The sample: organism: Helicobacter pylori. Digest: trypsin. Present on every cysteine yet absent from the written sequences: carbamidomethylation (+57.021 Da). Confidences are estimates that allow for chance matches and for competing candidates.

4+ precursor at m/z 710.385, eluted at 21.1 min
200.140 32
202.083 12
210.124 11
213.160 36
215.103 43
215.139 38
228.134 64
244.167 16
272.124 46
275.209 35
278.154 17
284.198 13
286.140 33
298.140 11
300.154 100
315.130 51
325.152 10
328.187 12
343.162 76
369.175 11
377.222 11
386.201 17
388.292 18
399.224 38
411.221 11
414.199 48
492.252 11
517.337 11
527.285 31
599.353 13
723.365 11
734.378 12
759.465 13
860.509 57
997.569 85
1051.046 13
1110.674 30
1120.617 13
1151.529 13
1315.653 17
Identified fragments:
mz,ion
200.140,a3
210.124,b3-H2O
213.160,internal LV
215.103,internal VD
215.139,internal TL
228.134,b3
272.124,internal GVD
275.209,y2
284.198,internal ALV
286.140,internal VDA
300.154,internal DAL
325.152,b4-H2O
328.187,internal VLD
343.162,b4
386.201,a5
388.292,y3
399.224,internal VDAL
414.199,b5
517.337,y4
527.285,b6
759.465,y6
860.509,y7
997.569,y8
Best candidate: AGVDALVLDSAHGHSANILHTLEEIKK [probable]
PTMs: none
Chemical formula: C124H204N36O40
Share of listed intensity explained: 76%
Bond coverage: 10 of 26
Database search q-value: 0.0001
Organism: Helicobacter pylori
Residues whose order the peaks leave open: A1-V3, V7-L19, L22-E23